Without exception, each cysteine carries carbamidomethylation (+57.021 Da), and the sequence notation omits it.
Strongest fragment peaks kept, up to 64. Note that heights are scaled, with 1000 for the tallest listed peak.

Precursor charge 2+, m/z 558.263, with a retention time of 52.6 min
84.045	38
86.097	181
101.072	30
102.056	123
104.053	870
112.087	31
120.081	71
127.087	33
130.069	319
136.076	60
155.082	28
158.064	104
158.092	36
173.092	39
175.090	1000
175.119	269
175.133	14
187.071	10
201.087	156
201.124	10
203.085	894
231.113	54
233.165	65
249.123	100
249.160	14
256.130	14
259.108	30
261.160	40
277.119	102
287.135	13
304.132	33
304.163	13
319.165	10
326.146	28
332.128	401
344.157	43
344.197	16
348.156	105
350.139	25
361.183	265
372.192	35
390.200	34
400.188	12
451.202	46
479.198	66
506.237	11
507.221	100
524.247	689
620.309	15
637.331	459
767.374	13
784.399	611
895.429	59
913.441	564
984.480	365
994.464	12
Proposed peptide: MAEFIYGER, firm, 99%
Modifications: none
Calculated mass: 1114.5117 Da
Share of listed intensity explained: 92%
Bonds covered: 8 of 8
Protein: Small ribosomal subunit protein uS2 (rpsB, A1B8E9)
Taxon: Paracoccus denitrificans
Precursor neutral mass: 1114.511 Da
Order not shown by the fragments: none
Annotation: 84.045 = E-H2O immonium, 86.097 = L/I immonium, 102.056 = E immonium, 104.053 = M immonium, 112.087 = R-NH3 immonium, 120.081 = F immonium, 136.076 = Y immonium, 158.092 = y1-NH3, 173.092 = internal AE-CO, 175.090 = a2, 175.119 = y1, 187.071 = internal GE, 201.087 = internal AE, 203.085 = b2, 233.165 = internal FI-CO, 249.123 = internal EF-CO, 259.108 = internal EF-H2O, 261.160 = internal FI, 277.119 = internal EF, 287.135 = y2-NH3, 304.132 = a3, 304.163 = y2, 319.165 = y5 2+, 332.128 = b3, 344.157 = y3-NH3, 348.156 = internal AEF, 361.183 = y3, 372.192 = internal EFI-H2O, 390.200 = internal EFI, 451.202 = a4, 479.198 = b4, 506.237 = y4-H2O, 507.221 = y4-NH3, 524.247 = y4, 620.309 = y5-NH3, 637.331 = y5, 767.374 = y6-NH3, 784.399 = y6, 895.429 = y7-H2O, 913.441 = y7, 984.480 = y8

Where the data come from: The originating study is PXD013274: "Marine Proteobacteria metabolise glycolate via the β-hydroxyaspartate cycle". Taxon: Paracoccus denitrificans PD1222. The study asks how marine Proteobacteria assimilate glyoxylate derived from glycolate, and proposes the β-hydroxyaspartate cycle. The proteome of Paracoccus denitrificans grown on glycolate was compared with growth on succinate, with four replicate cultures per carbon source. Sample conditions: strain: PD1222; material: cells; time: mid-exponential phase; extract: SDS lysate, tryptic peptides (SP3). For digestion, trypsin was used. The spectra were recorded on Q Exactive.